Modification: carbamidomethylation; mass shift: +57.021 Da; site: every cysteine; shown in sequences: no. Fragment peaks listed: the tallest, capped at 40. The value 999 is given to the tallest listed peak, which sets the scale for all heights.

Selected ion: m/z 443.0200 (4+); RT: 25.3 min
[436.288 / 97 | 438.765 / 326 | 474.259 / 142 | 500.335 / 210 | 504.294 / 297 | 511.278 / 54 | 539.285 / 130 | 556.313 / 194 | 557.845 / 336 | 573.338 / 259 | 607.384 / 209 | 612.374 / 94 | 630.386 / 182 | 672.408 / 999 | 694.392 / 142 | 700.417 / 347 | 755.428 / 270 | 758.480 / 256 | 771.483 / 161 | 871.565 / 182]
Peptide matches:
1) KLQGEVDKLKEQILK: 99%
Molecular formula: C79H141N21O24
Precursor error: +2.9 ppm
Matched intensity: 52%
Cleavages seen: 7 of 14
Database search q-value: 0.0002
Measured neutral mass: 1768.051 Da
Stretches of unproven order: K1-Q3, G4-E5, E11-K15
Matched peaks: [(436.288, "y7²⁺"), (438.765, "precursor-NH3⁴⁺"), (500.335, "y8²⁺"), (539.285, "b5-NH3"), (556.313, "b5"), (557.845, "y9²⁺"), (607.384, "y10²⁺"), (612.374, "y5-H2O"), (630.386, "y5"), (700.417, "y12²⁺"), (758.480, "y6"), (871.565, "y7")]

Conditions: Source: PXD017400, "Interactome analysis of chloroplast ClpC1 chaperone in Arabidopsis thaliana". Organism of origin: Arabidopsis thaliana. In vivo substrate trapping of the chloroplast chaperone CLPC1 in Arabidopsis thaliana. Rosette leaf extracts from plants expressing STREPII-tagged CLPC1 wild type or a Walker B trap mutant were affinity purified and analysed by gel-slice LC-MS/MS to find enriched interactors. Sample details: material: rosette leaf, StrepTactin affinity eluate. The digestion used trypsin. Instrument: Q Exactive.